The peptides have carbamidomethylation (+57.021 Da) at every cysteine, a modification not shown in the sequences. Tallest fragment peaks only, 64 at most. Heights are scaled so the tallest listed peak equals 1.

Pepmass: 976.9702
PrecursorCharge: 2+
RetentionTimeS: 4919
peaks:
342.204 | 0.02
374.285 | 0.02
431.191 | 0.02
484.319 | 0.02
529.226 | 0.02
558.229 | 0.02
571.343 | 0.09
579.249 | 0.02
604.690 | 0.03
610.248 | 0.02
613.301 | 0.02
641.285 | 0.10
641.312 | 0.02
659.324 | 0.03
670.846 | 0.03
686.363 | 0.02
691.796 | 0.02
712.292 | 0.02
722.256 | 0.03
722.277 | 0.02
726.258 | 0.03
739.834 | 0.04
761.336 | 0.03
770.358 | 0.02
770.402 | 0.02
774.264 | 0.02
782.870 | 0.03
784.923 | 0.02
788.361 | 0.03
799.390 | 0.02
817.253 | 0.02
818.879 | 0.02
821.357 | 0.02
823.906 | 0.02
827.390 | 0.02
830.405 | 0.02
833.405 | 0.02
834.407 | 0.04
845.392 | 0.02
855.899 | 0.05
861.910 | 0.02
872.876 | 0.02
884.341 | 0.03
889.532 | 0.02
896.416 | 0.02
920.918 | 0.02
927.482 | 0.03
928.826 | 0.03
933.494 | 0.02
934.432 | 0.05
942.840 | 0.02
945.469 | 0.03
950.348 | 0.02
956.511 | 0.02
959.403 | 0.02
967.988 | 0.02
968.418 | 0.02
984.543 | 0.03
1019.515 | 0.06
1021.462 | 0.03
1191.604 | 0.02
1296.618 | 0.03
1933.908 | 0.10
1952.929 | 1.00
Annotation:
571.343: y5
686.363: y6 +D
833.405: y7 +M(+15.99)
1019.515: y9 +SV
827.390: y14++
855.899: y15++ +G
934.432: b8
1021.462: b9 +S
770.358: y13-NH3++
818.879: y14-NH3++
823.906: y15-CH4SO++
641.285: b6-NH3
788.361: b7-NH3
1952.929: precursor
Candidates, best first:
1. LEGPFNFESVM(+15.99)DPIDVK (prob. 90%)
Modifications: oxidation on M11 | Formula: C88H133N19O29S | Calculated mass: 1951.9237 Da | Precursor mass error: +1.1 ppm | Explained intensity: 54% | Backbone bonds with an ion: 7 of 16 | Precursor neutral mass: 1951.926 Da

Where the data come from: The digesting enzyme was trypsin. Which instrument? timsTOF Pro.